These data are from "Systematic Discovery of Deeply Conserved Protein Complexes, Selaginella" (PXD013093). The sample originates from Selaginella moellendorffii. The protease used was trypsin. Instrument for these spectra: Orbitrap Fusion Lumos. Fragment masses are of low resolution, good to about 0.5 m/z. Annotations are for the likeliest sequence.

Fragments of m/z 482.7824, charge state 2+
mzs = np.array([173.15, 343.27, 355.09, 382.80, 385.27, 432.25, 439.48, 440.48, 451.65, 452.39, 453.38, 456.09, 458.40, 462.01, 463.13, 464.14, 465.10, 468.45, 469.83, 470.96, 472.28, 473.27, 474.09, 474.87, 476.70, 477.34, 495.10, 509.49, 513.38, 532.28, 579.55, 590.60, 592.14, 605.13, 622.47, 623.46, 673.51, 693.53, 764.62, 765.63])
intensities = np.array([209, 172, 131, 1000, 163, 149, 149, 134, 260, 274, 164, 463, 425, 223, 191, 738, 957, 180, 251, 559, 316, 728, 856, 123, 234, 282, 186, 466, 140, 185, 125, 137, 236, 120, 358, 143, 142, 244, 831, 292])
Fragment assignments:
* 452.39 = y4
* 509.49 = y5 +G
* 622.47 = y6 +I
* 693.53 = y7 +A
* 764.62 = y8 +A
* 382.80 = y8++
* 343.27 = b4
* 513.38 = b6 +IG
* 173.15 = a2
* 474.09 = parent-H2O++
* 623.46 = y6 isotope
* 765.63 = y8 isotope
Sequence: TVAAIGPHAK
Est. probability: 99%
Calculated mass: 963.5502 Da | Error: +0.1 ppm | Matched intensity: 39%